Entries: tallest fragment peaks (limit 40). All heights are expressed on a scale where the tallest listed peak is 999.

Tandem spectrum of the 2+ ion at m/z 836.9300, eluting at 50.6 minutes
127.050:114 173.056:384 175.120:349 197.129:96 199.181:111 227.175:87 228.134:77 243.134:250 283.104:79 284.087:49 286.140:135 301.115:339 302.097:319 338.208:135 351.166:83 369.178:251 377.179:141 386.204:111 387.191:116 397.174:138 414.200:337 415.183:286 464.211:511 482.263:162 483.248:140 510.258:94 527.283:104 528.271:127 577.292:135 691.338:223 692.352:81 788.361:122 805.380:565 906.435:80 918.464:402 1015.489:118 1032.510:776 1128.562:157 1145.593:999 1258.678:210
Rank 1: GDQ[Deamidated]LILNLNNISSDR (prob. 90%); GDQLILNLNNISSDR with an M+1 precursor (prob. 5%)
The extra dalton could be deamidation or an isotope peak.
Chemical formula: C69H117N21O27; Matched intensity: 75%; Bonds covered: 12 of 14; Neutral mass: 1671.845 Da
Ions assigned, assuming the first: 173.056 b2, 175.120 y1, 199.181 LI-CO internal, 227.175 LI internal, 228.134 LN internal, 243.134 Q[Deamidated]L internal, 284.087 b3-H2O, 302.097 b3, 377.179 y3, 387.191 a4, 397.174 b4-H2O, 415.183 b4, 464.211 y4, 510.258 b5-H2O, 528.271 b5, 577.292 y5, 691.338 y6, 788.361 y7-NH3, 805.380 y7, 918.464 y8, 1015.489 y9-NH3, 1032.510 y9, 1128.562 y10-NH3, 1145.593 y10, 1258.678 y11

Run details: Source species: Homo sapiens. Proteins were digested with trypsin. Precursor fragmentation: HCD.